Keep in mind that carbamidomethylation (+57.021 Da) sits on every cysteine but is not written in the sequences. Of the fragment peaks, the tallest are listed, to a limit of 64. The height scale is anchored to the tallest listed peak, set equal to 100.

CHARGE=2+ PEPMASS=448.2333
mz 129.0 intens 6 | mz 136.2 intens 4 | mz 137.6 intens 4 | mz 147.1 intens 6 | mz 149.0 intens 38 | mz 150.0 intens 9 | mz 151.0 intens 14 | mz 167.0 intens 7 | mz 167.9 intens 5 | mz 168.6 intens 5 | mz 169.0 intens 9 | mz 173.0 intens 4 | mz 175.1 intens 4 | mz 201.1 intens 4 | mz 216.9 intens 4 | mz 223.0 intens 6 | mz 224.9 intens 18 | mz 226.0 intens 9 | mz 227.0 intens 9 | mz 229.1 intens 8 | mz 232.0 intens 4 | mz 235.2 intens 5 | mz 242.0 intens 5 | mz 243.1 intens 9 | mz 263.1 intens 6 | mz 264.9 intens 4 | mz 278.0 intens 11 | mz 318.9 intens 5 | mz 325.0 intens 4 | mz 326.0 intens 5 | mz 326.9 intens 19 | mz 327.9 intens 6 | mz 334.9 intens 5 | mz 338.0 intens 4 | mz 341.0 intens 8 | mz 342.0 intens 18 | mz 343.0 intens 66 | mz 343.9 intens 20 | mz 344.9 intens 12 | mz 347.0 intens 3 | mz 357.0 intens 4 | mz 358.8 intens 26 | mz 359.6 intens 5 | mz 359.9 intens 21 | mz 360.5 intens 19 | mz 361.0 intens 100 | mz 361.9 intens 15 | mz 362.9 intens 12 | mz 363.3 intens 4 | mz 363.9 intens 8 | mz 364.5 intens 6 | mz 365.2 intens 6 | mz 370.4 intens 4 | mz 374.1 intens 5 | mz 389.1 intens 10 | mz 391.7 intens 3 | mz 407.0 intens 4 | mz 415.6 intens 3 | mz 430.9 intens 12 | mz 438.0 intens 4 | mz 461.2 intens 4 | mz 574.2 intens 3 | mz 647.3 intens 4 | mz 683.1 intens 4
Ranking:
1) FDLLEMK - 80%
Neutral mass: 894.452 Da
Peak labels:
mz,ion
147.1,y1
278.0,y2
263.1,b2
235.2,a2

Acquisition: The sample was sourced from Trichodesmium erythraeum IMS101. Sample details: strain: IMS101. Digestion of the proteins employed trypsin. Acquisition instrument: Orbitrap Fusion. The fragment scans are low resolution (about ±0.5 m/z).